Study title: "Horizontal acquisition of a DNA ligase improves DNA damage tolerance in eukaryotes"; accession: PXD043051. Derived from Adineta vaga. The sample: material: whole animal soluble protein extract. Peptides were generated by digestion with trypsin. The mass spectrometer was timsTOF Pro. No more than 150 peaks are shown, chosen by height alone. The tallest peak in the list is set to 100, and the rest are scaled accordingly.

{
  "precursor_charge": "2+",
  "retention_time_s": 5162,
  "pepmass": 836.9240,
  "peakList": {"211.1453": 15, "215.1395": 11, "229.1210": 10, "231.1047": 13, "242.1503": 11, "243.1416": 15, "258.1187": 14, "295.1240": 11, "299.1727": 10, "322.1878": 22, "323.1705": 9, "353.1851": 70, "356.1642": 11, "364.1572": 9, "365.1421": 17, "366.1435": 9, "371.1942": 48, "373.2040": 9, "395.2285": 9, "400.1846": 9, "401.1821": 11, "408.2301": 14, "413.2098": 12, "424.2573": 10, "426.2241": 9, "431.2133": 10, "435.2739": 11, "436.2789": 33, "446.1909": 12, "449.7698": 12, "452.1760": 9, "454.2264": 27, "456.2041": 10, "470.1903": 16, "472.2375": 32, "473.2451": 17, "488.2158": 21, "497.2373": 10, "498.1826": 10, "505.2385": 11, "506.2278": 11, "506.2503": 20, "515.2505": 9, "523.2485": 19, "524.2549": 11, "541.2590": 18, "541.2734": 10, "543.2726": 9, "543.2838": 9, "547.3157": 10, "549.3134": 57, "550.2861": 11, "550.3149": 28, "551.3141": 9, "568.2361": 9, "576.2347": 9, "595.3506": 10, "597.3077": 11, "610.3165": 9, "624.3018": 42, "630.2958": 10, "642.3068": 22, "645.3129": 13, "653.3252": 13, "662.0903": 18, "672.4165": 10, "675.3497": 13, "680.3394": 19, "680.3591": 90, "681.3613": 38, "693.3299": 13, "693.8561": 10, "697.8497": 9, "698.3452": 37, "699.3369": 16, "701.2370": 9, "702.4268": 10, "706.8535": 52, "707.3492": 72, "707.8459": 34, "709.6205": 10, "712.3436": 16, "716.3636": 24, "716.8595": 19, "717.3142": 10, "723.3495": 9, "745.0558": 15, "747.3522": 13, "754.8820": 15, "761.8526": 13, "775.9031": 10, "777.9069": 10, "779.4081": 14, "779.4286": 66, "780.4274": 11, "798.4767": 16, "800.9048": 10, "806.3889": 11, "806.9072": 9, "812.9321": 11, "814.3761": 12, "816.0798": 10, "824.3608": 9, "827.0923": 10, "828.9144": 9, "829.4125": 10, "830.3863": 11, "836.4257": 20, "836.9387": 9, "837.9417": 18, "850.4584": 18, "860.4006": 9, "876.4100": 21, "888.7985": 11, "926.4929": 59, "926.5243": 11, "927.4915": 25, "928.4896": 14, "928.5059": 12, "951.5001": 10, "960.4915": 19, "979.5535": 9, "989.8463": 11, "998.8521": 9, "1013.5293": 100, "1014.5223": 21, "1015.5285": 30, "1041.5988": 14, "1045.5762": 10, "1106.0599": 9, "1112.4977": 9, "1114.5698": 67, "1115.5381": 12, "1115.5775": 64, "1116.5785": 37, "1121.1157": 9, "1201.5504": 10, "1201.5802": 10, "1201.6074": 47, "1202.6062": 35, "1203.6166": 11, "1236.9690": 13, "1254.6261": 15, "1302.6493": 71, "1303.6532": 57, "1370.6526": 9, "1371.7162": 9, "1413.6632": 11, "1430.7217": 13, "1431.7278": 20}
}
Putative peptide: ELQTSTSFVMNLFR
Estimated confidence: 99%
Other contenders: none in contention
Mods: none | Chemical formula: C74H117N19O23S | Monoisotopic mass: 1671.8290 Da | Precursor error: +2.6 ppm | Matched intensity: 50% | Bond coverage: 11 of 13 | Observed mass: 1671.833 Da | Stretches of unproven order: E1-L2, F13-R14
Peak assignments:
mz,ion
215.1395,a2
242.1503,int LQ
322.1878,y2
353.1851,b3-H2O
371.1942,b3
435.2739,y3
454.2264,b4-H2O
472.2375,b4
473.2451,b4 13C
541.2590,b5-H2O
549.3134,y4
550.3149,y4 13C
551.3141,y4 13C2
642.3068,b6-H2O
680.3591,y5
681.3613,y5 13C
706.8535,y12-H2O++
707.3492,y12-NH3++
707.8459,y12-NH3++ 13C
747.3522,b7
779.4286,y6
780.4274,y6 13C
876.4100,b8-H2O
926.4929,y7
927.4915,y7 13C
928.4896,y7 13C2
1013.5293,y8
1114.5698,y9
1115.5775,y9 13C
1116.5785,y9 13C2
1201.6074,y10
1202.6062,y10 13C
1203.6166,y10 13C2
1302.6493,y11
1303.6532,y11 13C
1413.6632,y12-NH3
1430.7217,y12
1431.7278,y12 13C